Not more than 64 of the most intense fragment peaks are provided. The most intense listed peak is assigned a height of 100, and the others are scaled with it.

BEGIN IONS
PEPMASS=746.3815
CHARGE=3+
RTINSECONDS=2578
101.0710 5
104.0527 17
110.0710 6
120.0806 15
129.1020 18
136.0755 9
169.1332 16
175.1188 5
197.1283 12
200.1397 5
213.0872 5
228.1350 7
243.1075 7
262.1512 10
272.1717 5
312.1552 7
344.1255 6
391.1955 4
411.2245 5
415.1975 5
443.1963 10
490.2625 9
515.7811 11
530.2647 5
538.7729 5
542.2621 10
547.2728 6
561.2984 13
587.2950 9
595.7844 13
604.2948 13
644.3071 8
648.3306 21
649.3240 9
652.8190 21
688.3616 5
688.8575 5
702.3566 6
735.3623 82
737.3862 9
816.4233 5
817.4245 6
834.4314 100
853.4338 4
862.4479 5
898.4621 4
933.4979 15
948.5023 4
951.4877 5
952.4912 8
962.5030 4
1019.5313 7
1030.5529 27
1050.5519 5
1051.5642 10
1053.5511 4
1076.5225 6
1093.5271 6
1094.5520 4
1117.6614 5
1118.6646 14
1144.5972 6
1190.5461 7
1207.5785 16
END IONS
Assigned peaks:
175.1188	y1
262.1512	y2
391.1955	y3
490.2625	y4
561.2984	y5
648.3306	y6
735.3623	y7
834.4314	y8
933.4979	y9
1030.5529	y10
515.7811	y10++
1144.5972	y11
1053.5511	y19++
344.1255	b3
443.1963	b4
542.2621	b5
817.4245	b7
1093.5271	b9
547.2728	b9++
1207.5785	b10
604.2948	b10++
652.8190	b11++
702.3566	b12++
816.4233	y8-H2O
1076.5225	b9-NH3
1190.5461	b10-NH3
595.7844	b10-NH3++
644.3071	b11-NH3++
415.1975	a4
169.1332	internal-PV-CO
197.1283	internal-PV
213.0872	internal-PD
312.1552	internal-PDV
411.2245	internal-PDVV
104.0527	imm M
120.0806	imm F
Peptide candidates:
- MPDVVKFFENPVVSSAVESR (confident, 99%)
Modifications: none; Chemical formula: C100H157N25O31S; Monoisotopic mass: 2236.1198 Da; Matched intensity: 74%; Backbone bonds with an ion: 16 of 19; Protein match: Tetratricopeptide repeat protein (Amuc_0543, B2UP11); Measured neutral mass: 2236.123 Da; Order not fixed by the main ion series: P2-D3, K6-F7, F8-E9

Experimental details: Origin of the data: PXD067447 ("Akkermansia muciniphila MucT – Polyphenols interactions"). The sample was obtained from Akkermansia muciniphila ATCC BAA-835. Sample conditions: strain: MucT (ATCC BAA-835); material: cells; medium: basal medium; treatment: vehicle control; time: 12 h. The peptides come from proteins digested with trypsin. Spectra were recorded on Orbitrap Exploris 480 using HCD fragmentation.